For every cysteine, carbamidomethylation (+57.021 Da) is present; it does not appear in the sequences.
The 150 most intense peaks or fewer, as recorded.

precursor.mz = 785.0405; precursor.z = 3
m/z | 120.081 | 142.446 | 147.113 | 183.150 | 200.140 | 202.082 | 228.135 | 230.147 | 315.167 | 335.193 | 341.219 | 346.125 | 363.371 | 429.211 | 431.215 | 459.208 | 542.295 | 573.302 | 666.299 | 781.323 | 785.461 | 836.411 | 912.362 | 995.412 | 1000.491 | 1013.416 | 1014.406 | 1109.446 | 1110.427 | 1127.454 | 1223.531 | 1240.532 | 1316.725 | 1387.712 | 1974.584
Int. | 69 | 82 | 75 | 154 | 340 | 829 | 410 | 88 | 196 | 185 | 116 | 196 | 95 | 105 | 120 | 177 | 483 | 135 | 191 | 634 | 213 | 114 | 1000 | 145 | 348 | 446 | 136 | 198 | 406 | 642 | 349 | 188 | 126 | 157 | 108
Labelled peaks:
147.113  y1
335.193  y3
666.299  y6
781.323  y7
912.362  y8
1013.416  y9
1127.454  y10
1240.532  y11
202.082  b2
315.167  b3
429.211  b4
542.295  b5
1000.491  b9
230.147  y2-H2O
995.412  y9-H2O
1109.446  y10-H2O
1110.427  y10-NH3
200.140  NI-CO internal
228.135  NI internal
341.219  INI internal
346.125  SEE internal
459.208  LSEE internal
Putative peptide: SNINILSEEILNTMDTDDSTK 0.99
Chemical formula: C96H161N25O41S; Monoisotopic mass: 2352.1003 Da; Intensity explained: 80%; Bond coverage: 13 of 20; Source protein: Centromere-associated protein E-like isoform X1 (LOC113507252, A0A7E5X0I2); Position in protein: 2162-2182; Taxon: Trichoplusia ni; Measured neutral mass: 2352.100 Da

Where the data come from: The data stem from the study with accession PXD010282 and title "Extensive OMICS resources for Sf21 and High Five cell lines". The study covers Spodoptera frugiperda and Trichoplusia ni. Sample conditions: strain: High Five; material: cells; extract: tryptic peptides, high pH reversed-phase prefractionated; method: MaxQuant Andromeda peak list, HCD FTMS. Digestion: trypsin. Multiply charged fragments may be listed at their singly charged m/z, since the data were charge-deconvoluted.